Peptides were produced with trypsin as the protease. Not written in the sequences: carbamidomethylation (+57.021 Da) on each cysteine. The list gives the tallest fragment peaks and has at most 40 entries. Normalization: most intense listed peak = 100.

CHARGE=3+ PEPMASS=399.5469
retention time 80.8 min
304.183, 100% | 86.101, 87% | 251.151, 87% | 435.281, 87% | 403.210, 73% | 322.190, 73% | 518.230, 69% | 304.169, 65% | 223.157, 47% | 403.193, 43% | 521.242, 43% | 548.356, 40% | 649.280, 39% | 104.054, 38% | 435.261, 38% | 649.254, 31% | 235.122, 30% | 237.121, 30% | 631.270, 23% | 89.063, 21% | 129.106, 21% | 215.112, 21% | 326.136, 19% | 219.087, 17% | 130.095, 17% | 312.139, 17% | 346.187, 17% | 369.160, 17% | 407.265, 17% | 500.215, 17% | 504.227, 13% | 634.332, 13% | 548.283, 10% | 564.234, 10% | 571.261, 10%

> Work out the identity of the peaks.
346.187	y3+
403.210	y4+
518.230	y5+
649.280	y6+
251.151	b2+
322.190	b3+
435.281	b4+
548.356	b5+
215.112	y2-NH3+
500.215	y5-H2O+
631.270	y6-H2O+
304.183	b3-H2O+
223.157	a2+
104.054	M immonium

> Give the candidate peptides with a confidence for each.
HLAIIMDGNGR
Posterior probability: 99%
Close rivals: none

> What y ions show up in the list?
y3, y4, y5 and y6.

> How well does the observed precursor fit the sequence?
Expected m/z 399.5450; deviation +4.8 ppm.